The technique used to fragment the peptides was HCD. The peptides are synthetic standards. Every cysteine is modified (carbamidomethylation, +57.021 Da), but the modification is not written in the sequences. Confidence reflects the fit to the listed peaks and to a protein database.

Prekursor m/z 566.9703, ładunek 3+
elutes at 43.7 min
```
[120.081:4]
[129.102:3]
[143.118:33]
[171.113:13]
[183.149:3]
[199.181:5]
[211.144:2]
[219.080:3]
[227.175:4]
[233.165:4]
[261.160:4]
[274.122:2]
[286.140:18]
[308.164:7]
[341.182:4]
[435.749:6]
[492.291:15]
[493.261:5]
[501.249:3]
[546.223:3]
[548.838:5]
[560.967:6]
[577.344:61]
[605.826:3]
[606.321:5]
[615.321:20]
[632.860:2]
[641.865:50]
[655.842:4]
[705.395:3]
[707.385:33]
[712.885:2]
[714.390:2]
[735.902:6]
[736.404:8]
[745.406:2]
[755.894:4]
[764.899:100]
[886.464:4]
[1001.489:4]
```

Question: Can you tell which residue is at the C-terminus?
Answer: R (arginine).

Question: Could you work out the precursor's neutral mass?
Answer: Mass (neutral) 1697.889 Da, computed as (m/z − 1.00728) × 3.

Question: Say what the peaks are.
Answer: 143.118 -> a2; 171.113 -> b2; 199.181 -> internal IL-CO; 227.175 -> internal IL; 286.140 -> b3; 308.164 -> y6^2; 341.182 -> internal VPGS; 435.749 -> y8^2; 492.291 -> y9^2; 493.261 -> b9^2; 546.223 -> b5; 548.838 -> y10^2; 560.967 -> prec-H2O^3; 577.344 -> y11^2; 615.321 -> y6; 632.860 -> y12-H2O^2; 641.865 -> y12^2; 707.385 -> y13^2; 714.390 -> y7; 755.894 -> y14-H2O^2; 764.899 -> y14^2

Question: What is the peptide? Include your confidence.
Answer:
1) GLDMEGILRVPGSQAR	0.99

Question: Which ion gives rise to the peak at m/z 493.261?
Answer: It is b9^2 at m/z 493.261: the first 9 residues (GLDMEGILR), charge 2+.

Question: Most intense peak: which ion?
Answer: m/z 764.899 is y14^2: the last 14 residues (DMEGILRVPGSQAR), charge 2+.